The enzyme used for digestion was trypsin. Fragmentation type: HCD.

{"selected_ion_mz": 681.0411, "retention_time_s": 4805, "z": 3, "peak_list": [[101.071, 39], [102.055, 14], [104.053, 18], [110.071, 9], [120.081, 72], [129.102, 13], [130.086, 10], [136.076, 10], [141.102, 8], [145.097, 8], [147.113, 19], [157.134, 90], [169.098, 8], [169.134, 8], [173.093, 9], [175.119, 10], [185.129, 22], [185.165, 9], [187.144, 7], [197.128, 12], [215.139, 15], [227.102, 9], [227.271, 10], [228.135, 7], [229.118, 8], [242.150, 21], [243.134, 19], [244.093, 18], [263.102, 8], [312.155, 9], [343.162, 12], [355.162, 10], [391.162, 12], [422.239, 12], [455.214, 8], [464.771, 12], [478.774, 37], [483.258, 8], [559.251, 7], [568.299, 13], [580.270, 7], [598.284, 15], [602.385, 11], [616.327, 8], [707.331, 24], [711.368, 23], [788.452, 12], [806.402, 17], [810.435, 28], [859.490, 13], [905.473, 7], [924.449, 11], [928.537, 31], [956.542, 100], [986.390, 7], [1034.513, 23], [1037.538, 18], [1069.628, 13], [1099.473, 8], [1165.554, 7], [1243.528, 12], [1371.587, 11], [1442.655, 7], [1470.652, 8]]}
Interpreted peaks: 175.119 = y1 +R | 173.093 = b2 +TA | 145.097 = a2 | 101.071 = immonium Q | 104.053 = immonium M | 110.071 = immonium H | 120.081 = immonium F
Peptide candidates:
1) TAFITAMVNQLLNIHAGAR, 45%
2) something unlisted, 55%
Measured neutral mass: 2040.101 Da